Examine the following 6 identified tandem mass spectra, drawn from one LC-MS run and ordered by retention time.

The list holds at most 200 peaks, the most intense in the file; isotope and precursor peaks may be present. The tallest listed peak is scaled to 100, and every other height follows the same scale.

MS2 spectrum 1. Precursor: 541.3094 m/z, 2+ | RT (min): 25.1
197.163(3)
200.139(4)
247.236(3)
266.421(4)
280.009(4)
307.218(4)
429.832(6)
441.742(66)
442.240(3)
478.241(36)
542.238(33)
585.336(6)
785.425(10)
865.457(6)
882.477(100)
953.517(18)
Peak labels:
m/z 200.139: b2+
m/z 441.742: y8++
m/z 442.240: y8++ isotope
m/z 785.425: y7+
m/z 865.457: y8-NH3+
m/z 882.477: y8+
m/z 953.517: y9+
Likeliest peptide: KAPAERPNAK
Match probability: 90%
Formula: C46H80N16O14 | Order not fixed by the main ion series: A4-K10

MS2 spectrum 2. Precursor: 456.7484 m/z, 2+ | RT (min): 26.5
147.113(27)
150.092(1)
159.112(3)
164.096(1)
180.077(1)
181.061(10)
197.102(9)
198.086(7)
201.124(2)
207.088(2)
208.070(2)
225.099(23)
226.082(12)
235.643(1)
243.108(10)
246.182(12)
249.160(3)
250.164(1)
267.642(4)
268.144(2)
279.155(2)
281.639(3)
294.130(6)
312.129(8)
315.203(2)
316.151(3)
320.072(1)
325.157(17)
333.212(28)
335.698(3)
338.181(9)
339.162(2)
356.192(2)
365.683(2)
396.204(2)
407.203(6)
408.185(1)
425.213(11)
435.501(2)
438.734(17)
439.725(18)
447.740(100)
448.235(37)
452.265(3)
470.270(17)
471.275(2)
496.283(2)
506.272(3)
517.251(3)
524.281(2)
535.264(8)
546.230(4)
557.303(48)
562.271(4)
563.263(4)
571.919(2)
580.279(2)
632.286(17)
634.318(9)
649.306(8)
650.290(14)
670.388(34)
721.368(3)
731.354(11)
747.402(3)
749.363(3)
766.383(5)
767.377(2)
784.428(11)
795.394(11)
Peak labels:
m/z 147.113: y1+
m/z 201.124: int(LS)
m/z 225.099: b2-H2O+
m/z 226.082: b2-NH3+
m/z 235.643: y4++
m/z 243.108: b2+
m/z 246.182: y2+
m/z 279.155: y5++
m/z 281.639: b5-H2O++
m/z 312.129: int(SHS)
m/z 315.203: y3-H2O+
m/z 325.157: b6-H2O++
m/z 333.212: y3+
m/z 335.698: y6++
m/z 338.181: b3-H2O+
m/z 339.162: b3-NH3+
m/z 356.192: b3+
m/z 425.213: b4-H2O+
m/z 447.740: p-H2O++
m/z 448.235: p-NH3++
m/z 452.265: y4-H2O+
m/z 470.270: y4+
m/z 471.275: y4+ isotope
m/z 557.303: y5+
m/z 562.271: b5-H2O+
m/z 563.263: b5-NH3+
m/z 580.279: b5+
m/z 649.306: b6-H2O+
m/z 650.290: b6-NH3+
m/z 670.388: y6+
m/z 749.363: b7-NH3+
m/z 766.383: b7+
m/z 784.428: y7+
Likeliest peptide: QNLSHSVK
Match probability: 99%
Formula: C38H65N13O13 | Taxon: Arabidopsis thaliana | Order not fixed by the main ion series: none

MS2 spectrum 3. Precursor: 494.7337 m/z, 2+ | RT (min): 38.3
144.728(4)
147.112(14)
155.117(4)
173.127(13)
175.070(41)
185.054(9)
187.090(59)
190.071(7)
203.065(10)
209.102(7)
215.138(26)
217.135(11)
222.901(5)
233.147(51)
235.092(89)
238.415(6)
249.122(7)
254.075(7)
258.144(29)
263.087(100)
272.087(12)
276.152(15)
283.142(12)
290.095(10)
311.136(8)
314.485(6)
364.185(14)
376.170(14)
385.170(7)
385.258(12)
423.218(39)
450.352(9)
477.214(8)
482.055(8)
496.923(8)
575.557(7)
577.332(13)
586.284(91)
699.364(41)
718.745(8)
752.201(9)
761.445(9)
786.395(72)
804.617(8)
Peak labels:
m/z 147.112: y1+
m/z 175.070: a2+
m/z 185.054: b2-H2O+
m/z 203.065: b2+
m/z 258.144: y2-H2O+
m/z 272.087: b3-H2O+
m/z 276.152: y2+
m/z 283.142: int(YF-CO)
m/z 290.095: b3+
m/z 311.136: int(YF)
m/z 364.185: int(SLY)
m/z 385.170: b4-H2O+
m/z 423.218: y3+
m/z 586.284: y4+
m/z 699.364: y5+
m/z 786.395: y6+
Likeliest peptide: DSSLYFEK
Match probability: 99%
Formula: C45H65N9O16 | Order not fixed by the main ion series: D1-S2

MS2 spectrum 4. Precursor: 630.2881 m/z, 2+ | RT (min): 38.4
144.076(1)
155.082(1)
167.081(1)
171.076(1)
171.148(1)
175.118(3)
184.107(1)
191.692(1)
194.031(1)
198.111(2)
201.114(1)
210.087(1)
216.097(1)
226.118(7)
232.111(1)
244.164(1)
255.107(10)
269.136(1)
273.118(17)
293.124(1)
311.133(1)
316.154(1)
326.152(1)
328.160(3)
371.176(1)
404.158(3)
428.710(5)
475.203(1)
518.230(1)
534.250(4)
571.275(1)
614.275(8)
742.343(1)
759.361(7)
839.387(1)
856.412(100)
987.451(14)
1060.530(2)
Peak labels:
m/z 175.118: y1+
m/z 216.097: int(SQ)
m/z 226.118: int(PQ)
m/z 255.107: b3-H2O+
m/z 273.118: b3+
m/z 316.154: y5++
m/z 326.152: int(PPM)
m/z 404.158: b4+
m/z 428.710: y7++
m/z 534.250: y4+
m/z 614.275: y5-NH3+
m/z 759.361: y6+
m/z 839.387: y7-NH3+
m/z 856.412: y7+
m/z 987.451: y8+
Likeliest peptide: GSQMPQPPMMR
Match probability: 99%
Formula: C51H86N16O15S3 | Order not fixed by the main ion series: G1-Q3, P8-M10

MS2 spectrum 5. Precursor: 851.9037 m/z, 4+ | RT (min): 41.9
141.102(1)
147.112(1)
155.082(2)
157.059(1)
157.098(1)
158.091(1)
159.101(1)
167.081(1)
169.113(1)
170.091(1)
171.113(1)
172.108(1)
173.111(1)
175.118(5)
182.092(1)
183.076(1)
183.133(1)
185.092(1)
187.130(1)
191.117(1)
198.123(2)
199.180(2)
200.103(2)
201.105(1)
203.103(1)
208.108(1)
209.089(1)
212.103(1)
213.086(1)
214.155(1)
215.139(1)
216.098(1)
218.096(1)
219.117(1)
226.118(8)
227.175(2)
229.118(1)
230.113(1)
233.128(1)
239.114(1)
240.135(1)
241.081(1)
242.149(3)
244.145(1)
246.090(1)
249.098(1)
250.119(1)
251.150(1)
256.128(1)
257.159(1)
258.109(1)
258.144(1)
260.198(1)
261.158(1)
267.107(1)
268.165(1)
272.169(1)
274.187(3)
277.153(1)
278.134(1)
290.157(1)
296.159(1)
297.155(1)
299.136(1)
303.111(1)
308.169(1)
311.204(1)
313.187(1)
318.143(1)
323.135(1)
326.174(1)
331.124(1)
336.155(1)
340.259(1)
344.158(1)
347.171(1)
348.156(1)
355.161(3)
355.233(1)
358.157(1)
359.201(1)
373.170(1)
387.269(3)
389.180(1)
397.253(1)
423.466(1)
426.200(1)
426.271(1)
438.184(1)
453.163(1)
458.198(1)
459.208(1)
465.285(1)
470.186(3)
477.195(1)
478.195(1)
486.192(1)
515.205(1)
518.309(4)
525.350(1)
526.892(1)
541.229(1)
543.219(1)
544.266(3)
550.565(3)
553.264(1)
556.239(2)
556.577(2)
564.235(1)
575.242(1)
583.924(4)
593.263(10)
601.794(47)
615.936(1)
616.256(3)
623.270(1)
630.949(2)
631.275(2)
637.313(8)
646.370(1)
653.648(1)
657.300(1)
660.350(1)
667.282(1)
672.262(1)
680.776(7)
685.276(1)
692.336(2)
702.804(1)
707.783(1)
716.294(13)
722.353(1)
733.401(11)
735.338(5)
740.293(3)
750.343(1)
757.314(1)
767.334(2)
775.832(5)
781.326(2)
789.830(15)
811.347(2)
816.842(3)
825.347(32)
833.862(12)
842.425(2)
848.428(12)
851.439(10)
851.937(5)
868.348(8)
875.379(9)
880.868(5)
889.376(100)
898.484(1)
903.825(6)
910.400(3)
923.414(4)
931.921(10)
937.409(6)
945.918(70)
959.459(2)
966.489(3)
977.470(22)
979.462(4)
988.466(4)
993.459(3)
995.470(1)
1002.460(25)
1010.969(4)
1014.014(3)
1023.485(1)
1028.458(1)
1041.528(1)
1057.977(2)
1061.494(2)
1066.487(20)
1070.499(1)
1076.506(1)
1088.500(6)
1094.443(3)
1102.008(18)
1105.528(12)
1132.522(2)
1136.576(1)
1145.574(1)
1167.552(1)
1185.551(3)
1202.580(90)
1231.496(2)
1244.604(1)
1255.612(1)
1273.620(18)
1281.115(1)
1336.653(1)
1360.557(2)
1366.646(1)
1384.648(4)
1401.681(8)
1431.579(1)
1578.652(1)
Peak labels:
m/z 158.091: y1-NH3+
m/z 172.108: int(AQ-CO)
m/z 175.118: y1+
m/z 198.123: int(QP-CO)
m/z 199.180: int(LL-CO)
m/z 200.103: int(AQ)
m/z 214.155: int(QL-CO)
m/z 216.098: int(SQ)
m/z 218.096: a2+
m/z 226.118: int(QP)
m/z 227.175: int(LL)
m/z 230.113: int(QE-CO)
m/z 239.114: int(EH-CO)
m/z 242.149: int(QL)
m/z 246.090: b2+
m/z 249.098: int(EH-H2O)
m/z 257.159: y2-NH3+
m/z 258.109: int(QE)
m/z 267.107: int(EH)
m/z 274.187: y2+
m/z 297.155: int(QAP)
m/z 303.111: b3+
m/z 313.187: int(AQL)
m/z 331.124: int(DSQ)
m/z 347.171: int(FAQ)
m/z 348.156: int(EAF)
m/z 355.161: int(QPE)
m/z 355.233: int(QLL)
m/z 387.269: y3+
m/z 426.200: int(APQE)
m/z 426.271: int(AQLL)
m/z 438.184: int(YHH)
m/z 470.186: int(PQED)
m/z 518.309: y4+
m/z 526.892: b13+++
m/z 544.266: y9-H2O++
m/z 550.565: b14+++
m/z 553.264: y9++
m/z 601.794: y10++
m/z 616.256: b10++
m/z 630.949: b16+++
m/z 637.313: y11++
m/z 646.370: y5+
m/z 672.262: b11-NH3++
m/z 680.776: b11++
m/z 685.276: int(PQEDSQ)
m/z 692.336: y12-H2O++
m/z 707.783: b12-NH3++
m/z 716.294: b12++
m/z 733.401: y6+
m/z 740.293: b6+
m/z 789.830: b13++
m/z 816.842: b14-NH3++
m/z 825.347: b14++
m/z 848.428: y7+
m/z 868.348: b7+
m/z 880.868: b15-NH3++
m/z 889.376: b15++
m/z 937.409: b16-NH3++
m/z 945.918: b16++
m/z 959.459: y8-H2O+
m/z 977.470: y8+
m/z 993.459: b17-H2O++
m/z 1002.460: b17++
m/z 1014.014: y18-H2O++
m/z 1057.977: b18-NH3++
m/z 1066.487: b18++
m/z 1088.500: y9-NH3+
m/z 1094.443: b9+
m/z 1102.008: b19++
m/z 1105.528: y9+
m/z 1185.551: y10-NH3+
m/z 1202.580: y10+
m/z 1231.496: b10+
m/z 1255.612: y11-H2O+
m/z 1273.620: y11+
m/z 1360.557: b11+
m/z 1384.648: y12-NH3+
m/z 1401.681: y12+
m/z 1431.579: b12+
m/z 1578.652: b13+
Likeliest peptide: NMGYHHQPEHEAFAQLLQAPQEDSQMLVR
Match probability: 99%
Formula: C147H222N44O46S2 | Order not fixed by the main ion series: N1-M2, Y4-H6, P8-E9

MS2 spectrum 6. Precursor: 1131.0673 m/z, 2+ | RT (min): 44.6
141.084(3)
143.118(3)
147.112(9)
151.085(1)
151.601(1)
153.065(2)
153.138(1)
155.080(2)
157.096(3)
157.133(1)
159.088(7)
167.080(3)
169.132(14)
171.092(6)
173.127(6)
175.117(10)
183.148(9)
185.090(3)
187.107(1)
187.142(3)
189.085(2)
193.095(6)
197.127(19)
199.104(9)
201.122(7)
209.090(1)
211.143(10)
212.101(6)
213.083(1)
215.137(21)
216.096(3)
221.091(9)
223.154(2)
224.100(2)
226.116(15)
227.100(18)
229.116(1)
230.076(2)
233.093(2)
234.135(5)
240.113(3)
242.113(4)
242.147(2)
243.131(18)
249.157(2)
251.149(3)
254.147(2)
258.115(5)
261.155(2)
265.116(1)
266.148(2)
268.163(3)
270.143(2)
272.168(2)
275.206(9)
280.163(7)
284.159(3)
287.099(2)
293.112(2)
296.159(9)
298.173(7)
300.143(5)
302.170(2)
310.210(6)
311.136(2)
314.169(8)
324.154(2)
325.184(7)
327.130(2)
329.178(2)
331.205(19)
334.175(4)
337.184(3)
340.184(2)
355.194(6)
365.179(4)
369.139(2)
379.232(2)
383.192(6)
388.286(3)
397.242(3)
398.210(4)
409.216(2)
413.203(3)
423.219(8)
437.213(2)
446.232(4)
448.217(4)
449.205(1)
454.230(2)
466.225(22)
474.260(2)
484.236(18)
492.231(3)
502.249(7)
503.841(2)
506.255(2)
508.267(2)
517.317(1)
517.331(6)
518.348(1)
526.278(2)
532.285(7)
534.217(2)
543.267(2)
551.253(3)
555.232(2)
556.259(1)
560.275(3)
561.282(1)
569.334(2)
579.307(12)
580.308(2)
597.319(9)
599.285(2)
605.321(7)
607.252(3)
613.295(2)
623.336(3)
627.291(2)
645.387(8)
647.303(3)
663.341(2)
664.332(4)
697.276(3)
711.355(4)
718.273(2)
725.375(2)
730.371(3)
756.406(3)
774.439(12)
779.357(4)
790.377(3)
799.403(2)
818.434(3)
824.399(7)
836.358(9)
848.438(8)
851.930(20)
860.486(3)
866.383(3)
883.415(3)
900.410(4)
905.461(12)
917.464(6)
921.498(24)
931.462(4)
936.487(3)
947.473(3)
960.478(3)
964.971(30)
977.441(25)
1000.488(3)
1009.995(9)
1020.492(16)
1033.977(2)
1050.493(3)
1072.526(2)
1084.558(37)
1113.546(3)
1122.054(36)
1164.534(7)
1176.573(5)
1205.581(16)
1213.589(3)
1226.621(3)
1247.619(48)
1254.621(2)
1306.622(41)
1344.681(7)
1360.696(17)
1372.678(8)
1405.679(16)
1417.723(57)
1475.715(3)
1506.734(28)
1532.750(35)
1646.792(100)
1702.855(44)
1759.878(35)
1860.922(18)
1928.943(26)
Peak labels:
m/z 147.112: y1+
m/z 189.085: int(ST)
m/z 215.137: a2+
m/z 230.076: int(ND)
m/z 243.131: b2+
m/z 275.206: y2+
m/z 284.159: int(STI-H2O)
m/z 287.099: int(NDG)
m/z 296.159: b3-H2O+
m/z 302.170: int(STI)
m/z 311.136: int(YF)
m/z 314.169: b3+
m/z 327.130: int(YY)
m/z 329.178: int(TIN)
m/z 334.175: int(GLY)
m/z 383.192: b4-H2O+
m/z 388.286: y3+
m/z 484.236: b5-H2O+
m/z 502.249: b5+
m/z 517.331: y4+
m/z 534.217: int(FEQE)
m/z 597.319: b6-H2O+
m/z 645.387: y5+
m/z 711.355: b7-H2O+
m/z 883.415: b9-H2O+
m/z 921.498: y7+
m/z 1009.995: y17++
m/z 1084.558: y8+
m/z 1122.054: p-H2O++
m/z 1247.619: y9+
m/z 1360.696: y10+
m/z 1417.723: y11+
m/z 1532.750: y12+
m/z 1646.792: y13+
m/z 1759.878: y14+
m/z 1860.922: y15+
Likeliest peptide: ELASTINDGLYYFEQELKK
Match probability: 99%
Formula: C103H157N23O34 | Order not fixed by the main ion series: E1-L2, F13-E14

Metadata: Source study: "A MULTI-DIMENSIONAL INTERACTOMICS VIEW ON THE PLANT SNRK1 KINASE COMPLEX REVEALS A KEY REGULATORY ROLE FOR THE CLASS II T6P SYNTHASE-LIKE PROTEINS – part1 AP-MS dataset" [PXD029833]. The material is from Arabidopsis thaliana. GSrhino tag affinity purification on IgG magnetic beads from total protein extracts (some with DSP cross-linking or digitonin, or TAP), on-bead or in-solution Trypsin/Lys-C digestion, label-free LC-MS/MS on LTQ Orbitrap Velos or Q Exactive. Protease used: trypsin.